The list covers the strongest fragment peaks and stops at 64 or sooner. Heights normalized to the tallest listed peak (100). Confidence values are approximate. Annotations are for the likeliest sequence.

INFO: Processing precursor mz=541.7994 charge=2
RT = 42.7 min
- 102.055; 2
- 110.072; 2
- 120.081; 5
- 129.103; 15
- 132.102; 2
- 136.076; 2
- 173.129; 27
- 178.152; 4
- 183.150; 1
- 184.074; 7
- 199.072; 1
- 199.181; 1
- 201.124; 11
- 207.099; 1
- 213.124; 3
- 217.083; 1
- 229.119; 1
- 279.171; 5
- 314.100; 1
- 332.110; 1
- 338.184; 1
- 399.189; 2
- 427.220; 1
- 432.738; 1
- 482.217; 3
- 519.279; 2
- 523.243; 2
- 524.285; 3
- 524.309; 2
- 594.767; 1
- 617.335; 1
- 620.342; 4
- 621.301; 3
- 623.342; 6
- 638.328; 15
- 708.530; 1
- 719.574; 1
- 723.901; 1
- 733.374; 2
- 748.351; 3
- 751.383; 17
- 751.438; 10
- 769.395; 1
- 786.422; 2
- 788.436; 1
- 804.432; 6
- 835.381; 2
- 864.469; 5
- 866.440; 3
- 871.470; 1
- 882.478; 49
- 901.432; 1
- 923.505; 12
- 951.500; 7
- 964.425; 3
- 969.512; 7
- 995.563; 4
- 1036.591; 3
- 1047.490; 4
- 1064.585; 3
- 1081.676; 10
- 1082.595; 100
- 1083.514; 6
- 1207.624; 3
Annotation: 132.10 is y1 +L | 279.17 is y2 +F | 623.34 is y5 +KSE | 751.44 is y6 +K | 882.48 is y7 +M | 995.56 is y8 +I | 201.12 is b2 +SI | 804.43 is b7 | 951.50 is b8 +F | 864.47 is y7-18 | 432.74 is y7-18^2 | 786.42 is b7-18 | 173.13 is a2 | 923.51 is a8 | 1082.60 is p | 102.06 is imm(E) | 120.08 is imm(F)
Likeliest peptide: SIMKKSEFL
ID confidence: confident
Formula: C49H83N11O14S; Share of listed intensity explained: 61%; Backbone bonds with an ion: 6 of 8; Taxon: Homo sapiens; Stretches of unproven order: K5-E7
Probably co-isolated: ESDINSVRY (2+, m/z 541.76): 217.08 is b2 | 332.11 is b3 | 338.18 is y2 | 524.29 is y4 | 638.33 is y5 | 866.44 is y7

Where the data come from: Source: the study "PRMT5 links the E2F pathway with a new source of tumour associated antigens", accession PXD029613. organism=Homo sapiens. Enzyme: none (no digestion step). Spectrometer: Orbitrap Fusion Lumos.